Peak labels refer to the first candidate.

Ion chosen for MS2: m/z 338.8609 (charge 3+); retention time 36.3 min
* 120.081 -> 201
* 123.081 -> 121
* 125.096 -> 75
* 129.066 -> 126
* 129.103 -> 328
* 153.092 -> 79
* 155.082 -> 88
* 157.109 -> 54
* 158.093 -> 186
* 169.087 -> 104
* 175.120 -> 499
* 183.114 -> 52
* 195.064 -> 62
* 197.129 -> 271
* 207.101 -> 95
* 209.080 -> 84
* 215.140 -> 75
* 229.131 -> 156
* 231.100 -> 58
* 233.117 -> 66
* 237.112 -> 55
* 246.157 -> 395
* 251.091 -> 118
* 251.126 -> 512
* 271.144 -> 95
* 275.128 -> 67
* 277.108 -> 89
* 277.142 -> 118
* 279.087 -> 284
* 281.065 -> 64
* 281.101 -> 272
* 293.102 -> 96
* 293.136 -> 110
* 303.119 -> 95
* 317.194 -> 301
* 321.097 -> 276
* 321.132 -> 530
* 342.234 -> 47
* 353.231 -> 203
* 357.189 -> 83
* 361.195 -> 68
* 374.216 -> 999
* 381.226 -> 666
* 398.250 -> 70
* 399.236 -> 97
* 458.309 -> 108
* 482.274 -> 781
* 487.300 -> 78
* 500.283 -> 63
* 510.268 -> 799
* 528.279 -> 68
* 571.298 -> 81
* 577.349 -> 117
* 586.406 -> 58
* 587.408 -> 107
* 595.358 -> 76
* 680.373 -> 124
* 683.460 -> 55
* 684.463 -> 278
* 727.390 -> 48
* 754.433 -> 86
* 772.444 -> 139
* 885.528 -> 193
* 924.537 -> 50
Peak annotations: 374.216: y4 | 510.268: b4-H2O | 381.226: b3-H2O | 175.120: y1 | 246.157: y2 | 317.194: y3 | 885.528: y8 | 158.093: y1-NH3 | 229.131: y2-NH3 | 772.444: y7 | 129.066: internal-GA | 680.373: b6-H2O | 399.236: b3 | 754.433: y7-H2O | 357.189: y4-NH3 | 487.300: y5 | 215.140: a2 | 528.279: b4 | 500.283: a4 | 157.109: y1-H2O
Suggested sequence: ELRELGAAR - very strong, 99%
Mods: none; Calculated mass: 1013.5618 Da; Precursor mass error: -0.9 ppm; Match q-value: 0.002; Species: Homo sapiens; Neutral mass: 1013.561 Da; Residues the ladder does not order: none

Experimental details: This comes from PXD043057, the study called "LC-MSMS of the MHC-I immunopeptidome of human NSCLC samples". The sample was taken from Homo sapiens. Experimental condition: material: lung tumor tissue; clinical group: non-small cell lung carcinoma; extract: MHC class I immunoprecipitation (W6/32), eluted peptides. No protease was used to prepare these peptides. The data come from orbitrap.